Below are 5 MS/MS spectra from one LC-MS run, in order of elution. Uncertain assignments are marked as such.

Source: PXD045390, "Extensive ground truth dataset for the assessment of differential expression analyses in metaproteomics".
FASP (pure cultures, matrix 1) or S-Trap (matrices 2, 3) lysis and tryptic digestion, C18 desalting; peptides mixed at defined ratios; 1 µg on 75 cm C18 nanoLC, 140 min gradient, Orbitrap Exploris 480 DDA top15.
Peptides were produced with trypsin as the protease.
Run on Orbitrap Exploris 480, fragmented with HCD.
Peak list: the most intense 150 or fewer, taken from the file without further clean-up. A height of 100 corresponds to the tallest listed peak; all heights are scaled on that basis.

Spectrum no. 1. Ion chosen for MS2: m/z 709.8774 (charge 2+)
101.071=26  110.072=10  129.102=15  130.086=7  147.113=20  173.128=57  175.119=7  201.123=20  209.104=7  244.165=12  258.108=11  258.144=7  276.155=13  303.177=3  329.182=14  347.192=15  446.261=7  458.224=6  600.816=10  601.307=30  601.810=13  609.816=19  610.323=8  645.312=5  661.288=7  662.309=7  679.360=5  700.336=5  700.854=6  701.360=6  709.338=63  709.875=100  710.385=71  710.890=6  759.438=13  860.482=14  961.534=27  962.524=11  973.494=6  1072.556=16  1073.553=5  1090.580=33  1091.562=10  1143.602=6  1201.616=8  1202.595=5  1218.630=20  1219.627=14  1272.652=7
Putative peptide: SIQETTK[Carbamidomethyl]QVAEK, medium, 75%
Identified fragments: 101.07 imm. Q, 129.10 y1-H2O, 130.09 y1-NH3, 147.11 y1, 173.13 a2, 201.12 b2, 258.11 internal QE, 258.14 y2-H2O, 276.16 y2, 329.18 b3, 347.19 y3, 446.26 y4, 458.22 b4, 600.82 y10-H2O++, 601.31 y10-NH3++, 601.81 y10-NH3++ isotope, 609.82 y10++, 610.32 y10++ isotope, 701.36 prec-NH3++, 709.88 prec++, 759.44 y6, 860.48 y7, 961.53 y8, 973.49 b8, 1072.56 b9, 1073.55 b9 isotope, 1090.58 y9, 1143.60 b10, 1201.62 y10-NH3, 1218.63 y10, 1219.63 y10 isotope, 1272.65 b11

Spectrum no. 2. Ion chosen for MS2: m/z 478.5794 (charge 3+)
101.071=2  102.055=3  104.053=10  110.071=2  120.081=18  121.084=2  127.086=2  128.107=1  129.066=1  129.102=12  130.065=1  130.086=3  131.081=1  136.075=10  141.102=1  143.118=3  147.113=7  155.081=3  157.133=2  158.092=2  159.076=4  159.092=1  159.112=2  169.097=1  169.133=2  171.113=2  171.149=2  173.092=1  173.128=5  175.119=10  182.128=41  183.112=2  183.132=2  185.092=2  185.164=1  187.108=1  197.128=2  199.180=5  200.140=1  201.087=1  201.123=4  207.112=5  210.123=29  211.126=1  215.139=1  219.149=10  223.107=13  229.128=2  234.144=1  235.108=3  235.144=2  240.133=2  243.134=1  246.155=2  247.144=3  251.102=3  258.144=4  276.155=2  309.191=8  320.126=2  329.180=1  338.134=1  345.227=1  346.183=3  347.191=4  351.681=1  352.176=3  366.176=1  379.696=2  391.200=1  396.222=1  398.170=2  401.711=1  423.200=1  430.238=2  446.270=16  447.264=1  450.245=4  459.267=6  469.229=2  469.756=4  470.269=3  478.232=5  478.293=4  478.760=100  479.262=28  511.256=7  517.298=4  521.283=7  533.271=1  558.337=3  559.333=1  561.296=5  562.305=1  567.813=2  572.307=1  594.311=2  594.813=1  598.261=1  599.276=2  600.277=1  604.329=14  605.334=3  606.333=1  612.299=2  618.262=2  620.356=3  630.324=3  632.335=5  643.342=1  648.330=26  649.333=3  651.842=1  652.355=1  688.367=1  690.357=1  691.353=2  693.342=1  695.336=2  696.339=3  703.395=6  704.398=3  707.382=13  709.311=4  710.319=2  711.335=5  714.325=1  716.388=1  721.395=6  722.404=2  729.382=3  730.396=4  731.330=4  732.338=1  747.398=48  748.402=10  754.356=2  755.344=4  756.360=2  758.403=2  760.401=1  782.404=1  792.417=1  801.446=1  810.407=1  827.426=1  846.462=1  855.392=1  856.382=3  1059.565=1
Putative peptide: MN[Deamidated]KNELVSAVAEK, fairly high, 85%; else MNKN[Deamidated]ELVSAVAEK, very low, 10%
Share of listed intensity explained: 13%
Order not shown by the fragments: N2-K3, N4-E5, A9-V10
Identified fragments, taking the likeliest candidate: 102.06 imm. E, 104.05 imm. M, 129.10 y1-H2O, 130.07 y2-NH3++, 130.09 y1-NH3, 147.11 y1, 258.14 y2-H2O, 276.16 y2, 329.18 y3-H2O, 347.19 y3, 366.18 b6++, 517.30 y5, 521.28 y10-H2O++, 604.33 y6, 605.33 y6 isotope, 606.33 y6 2nd isotope, 618.26 b5, 643.34 y12-NH3++, 651.84 y12++, 703.40 y7, 704.40 y7 isotope, 731.33 b6, 732.34 b6 isotope, 1059.57 y10

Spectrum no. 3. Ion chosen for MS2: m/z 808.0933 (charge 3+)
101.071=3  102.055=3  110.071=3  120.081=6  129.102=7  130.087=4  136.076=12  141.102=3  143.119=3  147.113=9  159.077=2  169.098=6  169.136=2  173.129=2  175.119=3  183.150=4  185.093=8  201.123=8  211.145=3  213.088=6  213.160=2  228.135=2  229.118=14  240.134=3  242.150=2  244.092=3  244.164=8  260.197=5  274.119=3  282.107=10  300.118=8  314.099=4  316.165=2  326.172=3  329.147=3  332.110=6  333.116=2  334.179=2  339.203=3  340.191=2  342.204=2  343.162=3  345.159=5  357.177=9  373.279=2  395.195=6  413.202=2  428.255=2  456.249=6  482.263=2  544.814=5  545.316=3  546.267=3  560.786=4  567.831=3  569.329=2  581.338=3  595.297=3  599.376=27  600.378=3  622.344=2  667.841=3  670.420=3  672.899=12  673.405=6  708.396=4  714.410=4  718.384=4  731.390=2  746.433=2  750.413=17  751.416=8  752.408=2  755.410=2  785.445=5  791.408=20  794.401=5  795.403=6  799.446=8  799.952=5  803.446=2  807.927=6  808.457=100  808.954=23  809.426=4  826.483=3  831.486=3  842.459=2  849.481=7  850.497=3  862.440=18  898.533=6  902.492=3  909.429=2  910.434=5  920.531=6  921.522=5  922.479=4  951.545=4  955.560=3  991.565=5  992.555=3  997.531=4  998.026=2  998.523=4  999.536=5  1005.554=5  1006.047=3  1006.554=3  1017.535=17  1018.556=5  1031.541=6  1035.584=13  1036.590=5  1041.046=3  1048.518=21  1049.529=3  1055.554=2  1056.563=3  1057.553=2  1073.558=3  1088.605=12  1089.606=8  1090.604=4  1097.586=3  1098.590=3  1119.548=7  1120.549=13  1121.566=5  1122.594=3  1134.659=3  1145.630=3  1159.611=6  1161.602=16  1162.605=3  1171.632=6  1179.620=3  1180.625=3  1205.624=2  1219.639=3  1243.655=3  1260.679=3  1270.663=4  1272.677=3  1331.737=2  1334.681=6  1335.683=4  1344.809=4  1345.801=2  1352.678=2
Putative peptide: DPSIN[Deamidated]VIHTINEPAAVGAYQALK, low, 60%; else DPSINVIHTIN[Deamidated]EPAAVGAYQALK, very low, 25%
Identified fragments, taking the likeliest candidate: 101.07 imm. Q, 102.06 imm. E, 110.07 imm. H, 129.10 y1-H2O, 130.09 y1-NH3, 136.08 imm. Y, 147.11 y1, 185.09 a2, 213.09 b2, 228.14 internal AVG, 240.13 internal PAA, 242.15 internal AAV, 260.20 y2, 282.11 b3-H2O, 300.12 b3, 339.20 internal PAAV, 357.18 internal INE, 395.20 b4-H2O, 413.20 b4, 544.81 y11++, 545.32 y11++ isotope, 667.84 b12++, 750.41 y7, 751.42 y7 isotope, 849.48 y8, 920.53 y9, 991.57 y10, 1005.55 y19++, 1073.56 b10-H2O, 1088.61 y11, 1089.61 y11 isotope, 1090.60 y11 2nd isotope, 1145.63 y22-NH3++, 1205.62 b11, 1334.68 b12, 1335.68 b12 isotope

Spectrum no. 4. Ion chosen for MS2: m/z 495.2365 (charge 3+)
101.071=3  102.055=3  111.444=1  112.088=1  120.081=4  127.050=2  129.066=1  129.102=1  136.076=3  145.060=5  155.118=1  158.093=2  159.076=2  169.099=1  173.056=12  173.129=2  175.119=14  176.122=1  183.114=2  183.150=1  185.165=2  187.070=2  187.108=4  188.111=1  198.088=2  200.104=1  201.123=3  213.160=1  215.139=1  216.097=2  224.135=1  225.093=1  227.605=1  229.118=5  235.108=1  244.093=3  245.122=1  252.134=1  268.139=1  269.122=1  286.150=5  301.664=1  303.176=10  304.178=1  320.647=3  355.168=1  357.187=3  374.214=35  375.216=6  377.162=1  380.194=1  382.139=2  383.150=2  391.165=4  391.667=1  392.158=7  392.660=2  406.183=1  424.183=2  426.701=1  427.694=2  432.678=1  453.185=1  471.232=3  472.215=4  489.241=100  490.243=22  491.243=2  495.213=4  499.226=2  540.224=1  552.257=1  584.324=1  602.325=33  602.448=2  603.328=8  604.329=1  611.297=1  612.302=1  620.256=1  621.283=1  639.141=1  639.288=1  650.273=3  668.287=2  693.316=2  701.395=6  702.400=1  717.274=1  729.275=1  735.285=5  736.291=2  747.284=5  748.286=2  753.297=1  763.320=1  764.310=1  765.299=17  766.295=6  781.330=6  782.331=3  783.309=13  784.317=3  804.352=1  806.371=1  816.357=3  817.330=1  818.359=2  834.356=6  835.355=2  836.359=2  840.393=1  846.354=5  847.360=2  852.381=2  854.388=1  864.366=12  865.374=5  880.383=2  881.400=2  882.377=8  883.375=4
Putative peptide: DGASSLLDVLDAQR, carrying an aluminium ion in place of three protons (+23.958 Da) at an undetermined site, fairly high, 90%
Identified fragments: 101.07 imm. Q, 112.09 imm. R-NH3, 129.07 internal GA, 145.06 a2, 158.09 y1-NH3, 159.08 internal AS, 173.06 b2, 173.13 internal SL-CO, 175.12 y1, 176.12 y1 isotope, 183.11 internal SL-H2O, 185.17 internal VL-CO, 187.07 internal DA, 200.10 internal AQ, 201.12 internal SL, 213.16 internal VL, 216.10 a3, 229.12 internal LD, 244.09 b3, 245.12 y4++, 286.15 y2-NH3, 301.66 y5++, 303.18 y2, 304.18 y2 isotope, 357.19 y3-NH3, 374.21 y3, 375.22 y3 isotope, 471.23 y4-H2O, 472.22 y4-NH3, 489.24 y4, 490.24 y4 isotope, 491.24 y4 2nd isotope, 602.33 y5, 603.33 y5 isotope, 604.33 y5 2nd isotope, 701.40 y6, 702.40 y6 isotope, 765.30 b8-H2O, 783.31 b8, 784.32 b8 isotope, 854.39 a9, 864.37 b9-H2O, 865.37 b9-H2O isotope, 882.38 b9, 883.38 b9 isotope

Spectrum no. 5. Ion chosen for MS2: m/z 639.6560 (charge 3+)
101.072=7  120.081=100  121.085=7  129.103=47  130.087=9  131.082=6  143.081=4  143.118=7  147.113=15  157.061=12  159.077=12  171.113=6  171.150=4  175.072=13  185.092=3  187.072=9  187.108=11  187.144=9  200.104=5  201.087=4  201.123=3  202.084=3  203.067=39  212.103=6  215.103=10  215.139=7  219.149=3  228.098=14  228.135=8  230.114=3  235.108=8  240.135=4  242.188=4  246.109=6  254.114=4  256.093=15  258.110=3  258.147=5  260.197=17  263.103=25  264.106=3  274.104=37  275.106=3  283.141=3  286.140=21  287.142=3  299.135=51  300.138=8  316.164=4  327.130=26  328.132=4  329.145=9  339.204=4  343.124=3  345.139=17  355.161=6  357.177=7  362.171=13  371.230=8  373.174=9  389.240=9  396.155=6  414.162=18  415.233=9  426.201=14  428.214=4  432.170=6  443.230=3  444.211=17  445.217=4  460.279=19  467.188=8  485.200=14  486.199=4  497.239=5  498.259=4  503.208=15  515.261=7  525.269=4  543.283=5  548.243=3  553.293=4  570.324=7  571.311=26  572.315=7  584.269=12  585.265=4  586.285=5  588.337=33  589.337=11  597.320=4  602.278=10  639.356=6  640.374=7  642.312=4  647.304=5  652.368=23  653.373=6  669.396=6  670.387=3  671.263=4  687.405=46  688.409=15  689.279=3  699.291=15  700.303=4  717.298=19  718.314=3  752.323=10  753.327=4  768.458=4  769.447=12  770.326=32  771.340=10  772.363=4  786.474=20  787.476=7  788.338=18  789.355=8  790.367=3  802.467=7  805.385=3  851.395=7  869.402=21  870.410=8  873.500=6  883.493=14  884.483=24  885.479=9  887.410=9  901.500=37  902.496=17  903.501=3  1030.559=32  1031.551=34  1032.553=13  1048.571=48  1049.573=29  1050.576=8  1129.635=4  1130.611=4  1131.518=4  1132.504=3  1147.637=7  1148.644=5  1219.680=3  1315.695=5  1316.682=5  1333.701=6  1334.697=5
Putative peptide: SDAASAVD[Dehydrated]AVFDVVQAELK, medium, 75%; else SDAAS[Dehydrated]AVDAVFDVVQAELK, very low, 10%
Identified fragments, taking the likeliest candidate: 101.07 imm. Q, 120.08 imm. F, 121.09 imm. F isotope, 129.10 y1-H2O, 130.09 y1-NH3, 131.08 internal AS-CO, 143.08 internal AA, 143.12 internal AV-CO, 147.11 y1, 159.08 internal AS, 171.11 internal AV, 175.07 a2, 187.07 internal DA, 187.11 internal DV-CO, 200.10 internal QA, 201.09 internal AE, 203.07 b2, 212.10 internal AAS-H2O, 215.10 internal DV, 228.14 internal VQ, 230.11 internal AAS, 235.11 internal FD-CO, 240.14 internal SAV-H2O, 242.19 y2-H2O, 246.11 a3, 256.09 b3-H2O, 258.11 internal DAA, 258.15 internal SAV, 260.20 y2, 263.10 internal FD, 264.11 internal FD isotope, 274.10 b3, 275.11 b3 isotope, 327.13 b4-H2O, 328.13 b4-H2O isotope, 329.15 internal QAE, 345.14 b4, 355.16 internal SAVD[Dehydrated], 362.17 internal VFD, 371.23 y3-H2O, 389.24 y3, 414.16 b5-H2O, 428.21 internal VQAE, 432.17 b5, 460.28 y4, 485.20 b6-H2O, 503.21 b6, 570.32 y5-H2O, 571.31 y5-NH3, 572.32 y5-NH3 isotope, 584.27 b7-H2O, 588.34 y5, 589.34 y5 isotope, 602.28 b7, 669.40 y6-H2O, 687.41 y6, 688.41 y6 isotope, 699.29 b8, 752.32 b9-H2O, 753.33 b9-H2O isotope, 768.46 y7-H2O, 769.45 y7-NH3, 770.33 b9, 786.47 y7, 787.48 y7 isotope, 851.40 b10-H2O, 869.40 b10, 870.41 b10 isotope, 883.49 y8-H2O, 901.50 y8, 902.50 y8 isotope, 903.50 y8 2nd isotope, 1030.56 y9-H2O, 1031.55 y9-NH3, 1032.55 y9-NH3 isotope, 1048.57 y9, 1049.57 y9 isotope, 1050.58 y9 2nd isotope, 1129.64 y10-H2O, 1130.61 y10-NH3, 1147.64 y10, 1148.64 y10 isotope, 1315.70 y12